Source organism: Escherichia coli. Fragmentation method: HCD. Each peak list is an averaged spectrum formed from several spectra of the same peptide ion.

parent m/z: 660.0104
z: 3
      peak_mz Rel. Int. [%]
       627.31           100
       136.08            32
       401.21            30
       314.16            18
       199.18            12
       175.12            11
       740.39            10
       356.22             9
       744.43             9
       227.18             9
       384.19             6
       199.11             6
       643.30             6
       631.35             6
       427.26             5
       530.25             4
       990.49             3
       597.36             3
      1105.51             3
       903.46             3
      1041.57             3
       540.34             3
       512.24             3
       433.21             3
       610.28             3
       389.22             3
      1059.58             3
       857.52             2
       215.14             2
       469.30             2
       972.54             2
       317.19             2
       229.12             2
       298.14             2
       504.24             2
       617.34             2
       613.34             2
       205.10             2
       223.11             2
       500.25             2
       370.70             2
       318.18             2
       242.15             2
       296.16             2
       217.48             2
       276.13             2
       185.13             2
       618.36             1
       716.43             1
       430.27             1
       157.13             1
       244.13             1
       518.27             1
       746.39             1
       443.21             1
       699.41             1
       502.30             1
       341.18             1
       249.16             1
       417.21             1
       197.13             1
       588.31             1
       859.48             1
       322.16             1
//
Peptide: ILELAGFL[Oxidation]DSYIPEPER - 0.99
Chemical formula: C91H140N20O29
Calculated monoisotopic mass: 1977.0095 Da
Matched intensity: 80%
Stretches of unproven order: P15-E16
Fragment ions: y5 = 627.31, imm. Y = 136.08, y3 = 401.21, y5(2+) = 314.16, a2 = 199.18, y1 = 175.12, y6 = 740.39, b3 = 356.22, b7 = 744.43, b2 = 227.18, y3-17 = 384.19, int LELA = 427.26, y4 = 530.25, y8 = 990.49, b6 = 597.36, y9 = 1105.51, y7 = 903.46, b5 = 540.34, y4-18 = 512.24, y5-17 = 610.28, int LAGF = 389.22, b4 = 469.30, int GF = 205.10, y6(2+) = 370.70, int LAG = 242.15, int AGF = 276.13, int LA = 185.13, a7 = 716.43, int LA-28 = 157.13